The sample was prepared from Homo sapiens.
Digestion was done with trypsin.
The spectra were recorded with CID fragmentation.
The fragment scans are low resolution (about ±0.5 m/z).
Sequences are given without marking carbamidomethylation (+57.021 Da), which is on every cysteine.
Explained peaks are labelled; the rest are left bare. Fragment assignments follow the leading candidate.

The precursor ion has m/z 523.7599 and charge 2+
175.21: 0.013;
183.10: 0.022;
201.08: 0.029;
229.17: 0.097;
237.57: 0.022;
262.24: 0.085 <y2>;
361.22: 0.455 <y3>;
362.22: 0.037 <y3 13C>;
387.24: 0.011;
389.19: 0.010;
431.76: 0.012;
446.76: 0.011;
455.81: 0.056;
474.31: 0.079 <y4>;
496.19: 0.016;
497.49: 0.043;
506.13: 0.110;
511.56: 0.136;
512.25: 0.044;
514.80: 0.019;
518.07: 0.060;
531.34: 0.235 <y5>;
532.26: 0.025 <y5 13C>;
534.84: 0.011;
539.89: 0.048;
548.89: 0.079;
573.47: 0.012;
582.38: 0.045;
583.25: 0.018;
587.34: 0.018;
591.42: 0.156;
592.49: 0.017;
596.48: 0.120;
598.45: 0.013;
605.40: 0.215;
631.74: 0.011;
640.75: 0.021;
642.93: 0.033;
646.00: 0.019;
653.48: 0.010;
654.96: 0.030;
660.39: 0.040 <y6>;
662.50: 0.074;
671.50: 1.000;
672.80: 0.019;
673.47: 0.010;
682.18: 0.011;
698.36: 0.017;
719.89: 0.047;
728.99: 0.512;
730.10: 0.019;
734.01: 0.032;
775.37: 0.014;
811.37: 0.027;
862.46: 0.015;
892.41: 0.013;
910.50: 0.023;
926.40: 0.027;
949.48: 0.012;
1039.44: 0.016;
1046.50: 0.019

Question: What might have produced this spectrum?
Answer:
#1 PSSDEGIVSR - 99%

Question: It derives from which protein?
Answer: Uromodulin (UMOD, P07911), residues 236 to 245.

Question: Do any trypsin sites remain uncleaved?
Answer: No.

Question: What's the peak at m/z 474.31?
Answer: The signal at m/z 474.31 is annotated y4: the last 4 residues (IVSR), charge 1+.